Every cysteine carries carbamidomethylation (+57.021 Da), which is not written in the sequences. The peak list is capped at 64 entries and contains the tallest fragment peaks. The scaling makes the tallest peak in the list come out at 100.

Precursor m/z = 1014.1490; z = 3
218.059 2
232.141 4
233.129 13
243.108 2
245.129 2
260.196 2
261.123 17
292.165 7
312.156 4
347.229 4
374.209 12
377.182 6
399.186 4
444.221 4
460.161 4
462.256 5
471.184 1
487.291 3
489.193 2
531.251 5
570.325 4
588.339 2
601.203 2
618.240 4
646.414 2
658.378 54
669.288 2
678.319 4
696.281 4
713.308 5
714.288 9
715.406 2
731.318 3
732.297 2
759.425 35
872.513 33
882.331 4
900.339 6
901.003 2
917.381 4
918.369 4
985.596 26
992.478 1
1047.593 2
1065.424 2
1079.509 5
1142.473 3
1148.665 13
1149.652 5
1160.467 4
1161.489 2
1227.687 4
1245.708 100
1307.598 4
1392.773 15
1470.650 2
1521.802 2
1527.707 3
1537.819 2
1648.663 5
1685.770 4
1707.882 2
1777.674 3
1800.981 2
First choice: GCNQGTLGEGWGSGSAEFPYLLTPVDSLK
Match probability: 99%
Molecular formula: C134H202N34O45S
Error: -1.1 ppm
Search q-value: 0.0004
Precursor neutral mass: 3039.425 Da
Order not shown by the fragments: G1-C2, N3-Q4, G5-L7, G8-E9, G10-W11, G12-A16, P24-V25, L28-K29
Labelled peaks: {"260.196": "y2", "347.229": "y3", "462.256": "y4", "658.378": "y6", "759.425": "y7", "872.513": "y8", "985.596": "y9", "1148.665": "y10", "1245.708": "y11", "1392.773": "y12", "1521.802": "y13", "218.059": "b2", "460.161": "b4", "731.318": "b7", "917.381": "b9", "1160.467": "b11", "1648.663": "b17", "1227.687": "y11-18", "601.203": "b6-17", "713.308": "b7-18", "714.288": "b7-17", "900.339": "b9-17", "1142.473": "b11-18", "233.129": "internal PY-28", "243.108": "internal NQ", "245.129": "internal FP", "261.123": "internal PY", "312.156": "internal PVD", "374.209": "internal PYL", "399.186": "internal PVDS", "487.291": "internal PYLL", "588.339": "internal PYLLT"}

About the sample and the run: In terms of species, the sample is from Verticillium dahliae JR2. Experimental condition: strain: JR2; material: mycelium; medium: potato dextrose medium; time: 72 h growth; extract: GFP-Trap affinity pull-down. The peptides come from proteins digested with trypsin. Note that the instrument was Q Exactive HF. Charge deconvolution was applied to those fragments whose charge was readable.